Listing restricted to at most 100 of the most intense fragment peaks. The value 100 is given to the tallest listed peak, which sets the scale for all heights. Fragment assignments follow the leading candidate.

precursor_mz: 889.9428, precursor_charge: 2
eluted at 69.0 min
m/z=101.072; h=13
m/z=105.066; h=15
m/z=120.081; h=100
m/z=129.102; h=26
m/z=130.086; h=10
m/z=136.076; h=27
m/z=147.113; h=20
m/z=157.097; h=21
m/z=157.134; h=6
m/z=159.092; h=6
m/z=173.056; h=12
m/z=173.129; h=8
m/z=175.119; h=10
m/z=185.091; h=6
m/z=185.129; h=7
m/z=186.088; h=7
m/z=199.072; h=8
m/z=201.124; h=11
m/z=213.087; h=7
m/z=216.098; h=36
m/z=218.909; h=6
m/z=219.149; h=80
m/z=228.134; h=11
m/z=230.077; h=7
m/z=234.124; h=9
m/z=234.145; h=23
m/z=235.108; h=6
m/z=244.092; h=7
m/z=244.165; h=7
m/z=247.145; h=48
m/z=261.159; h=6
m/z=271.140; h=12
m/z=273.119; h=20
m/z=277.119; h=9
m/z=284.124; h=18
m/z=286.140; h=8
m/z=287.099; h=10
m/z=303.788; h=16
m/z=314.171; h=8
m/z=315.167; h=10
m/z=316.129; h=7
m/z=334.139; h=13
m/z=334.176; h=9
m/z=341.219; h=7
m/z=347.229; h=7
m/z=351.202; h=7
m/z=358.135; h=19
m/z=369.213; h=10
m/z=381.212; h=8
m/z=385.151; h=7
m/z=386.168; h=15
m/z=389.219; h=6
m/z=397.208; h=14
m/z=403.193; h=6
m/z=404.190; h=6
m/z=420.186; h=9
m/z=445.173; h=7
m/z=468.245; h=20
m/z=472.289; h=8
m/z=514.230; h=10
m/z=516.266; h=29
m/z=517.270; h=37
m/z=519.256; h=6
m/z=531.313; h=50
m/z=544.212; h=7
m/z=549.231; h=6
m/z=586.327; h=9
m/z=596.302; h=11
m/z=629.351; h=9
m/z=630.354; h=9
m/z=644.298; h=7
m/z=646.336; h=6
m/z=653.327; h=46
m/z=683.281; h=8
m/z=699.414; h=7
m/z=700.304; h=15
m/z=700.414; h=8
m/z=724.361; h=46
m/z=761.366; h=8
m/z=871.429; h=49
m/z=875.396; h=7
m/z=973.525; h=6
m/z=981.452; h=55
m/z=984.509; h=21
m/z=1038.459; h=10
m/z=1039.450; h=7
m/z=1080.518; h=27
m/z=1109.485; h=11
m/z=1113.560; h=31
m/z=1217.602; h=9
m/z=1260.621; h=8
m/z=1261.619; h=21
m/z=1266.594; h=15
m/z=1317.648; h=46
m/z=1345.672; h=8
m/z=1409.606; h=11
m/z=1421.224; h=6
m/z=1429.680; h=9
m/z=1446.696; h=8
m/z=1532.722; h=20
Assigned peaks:
147.113	y1 +K
234.145	y2 +S
381.212	y3 +F
468.245	y4 +S
596.302	y5 +Q
653.327	y6 +G
724.361	y7 +A
871.429	y8 +F
984.509	y9 +L
1113.560	y10 +E
1260.621	y11 +F
1317.648	y12 +G
1532.722	y14 +SQ
247.145	b2 +FV
334.176	b3 +S
519.256	b5 +QG
129.102	y1-H2O
130.086	y1-NH3
219.149	a2
273.119	SQG internal
315.167	VSQ internal
316.129	GFE-H2O internal
334.139	GFE internal
389.219	LFAG internal
404.190	FAGQ internal
420.186	SQGF internal
101.072	immonium Q
120.081	immonium F
Ranking:
#1 FVSQGFELFAGQSFSK, probability 99%
Mods: none
Molecular formula: C84H119N19O24
Calculated monoisotopic mass: 1777.8675 Da
Error: +2.0 ppm
Explained intensity: 45%
Bond coverage: 14 of 15
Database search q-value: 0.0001
Neutral mass: 1777.871 Da
Cleavage: one end was not made by the enzyme
Residues whose order the peaks leave open: F1-V2

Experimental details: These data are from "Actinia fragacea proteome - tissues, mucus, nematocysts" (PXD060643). The biological material was derived from Actinia fragacea. Recorded for this sample: extract: SDT buffer protein extract, trypsin digest. Proteins were digested with trypsin. Fragment spectra were generated by HCD and measured on Q Exactive HF.